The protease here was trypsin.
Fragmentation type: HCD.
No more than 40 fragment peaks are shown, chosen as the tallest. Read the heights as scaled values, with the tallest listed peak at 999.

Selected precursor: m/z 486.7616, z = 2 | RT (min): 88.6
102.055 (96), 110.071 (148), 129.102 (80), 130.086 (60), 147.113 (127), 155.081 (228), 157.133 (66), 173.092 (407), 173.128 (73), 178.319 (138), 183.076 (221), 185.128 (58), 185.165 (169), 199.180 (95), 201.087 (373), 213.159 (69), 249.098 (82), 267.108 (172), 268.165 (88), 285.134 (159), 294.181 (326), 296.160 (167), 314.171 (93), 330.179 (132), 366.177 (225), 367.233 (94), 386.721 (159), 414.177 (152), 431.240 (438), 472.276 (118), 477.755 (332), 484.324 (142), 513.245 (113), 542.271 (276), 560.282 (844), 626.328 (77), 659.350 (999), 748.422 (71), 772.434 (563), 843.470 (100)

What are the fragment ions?
* 147.113 = y1
* 294.181 = y2
* 431.240 = y3
* 659.350 = y5
* 330.179 = y5 2+
* 772.434 = y6
* 386.721 = y6 2+
* 843.470 = y7
* 201.087 = b2
* 314.171 = b3
* 129.102 = y1-H2O
* 130.086 = y1-NH3
* 183.076 = b2-H2O
* 296.160 = b3-H2O
* 102.055 = a1
* 173.092 = a2
* 477.755 = precursor-H2O 2+
* 157.133 = int(AI-CO)
* 185.128 = int(AI)
* 285.134 = int(HF)
* 366.177 = int(LDH)
* 513.245 = int(LDHF)
* 110.071 = immonium H

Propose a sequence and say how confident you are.
  EAILDHFK (prob. 99%)

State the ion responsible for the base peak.
At m/z 659.350: y5, corresponding to the last 5 residues (LDHFK), charge 1+.

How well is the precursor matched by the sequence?
theoretical_mz=486.7611; error=+1.0 ppm.

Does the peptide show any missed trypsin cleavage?
Zero.

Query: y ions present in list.
y1, y2, y3, y5, y6 and y7.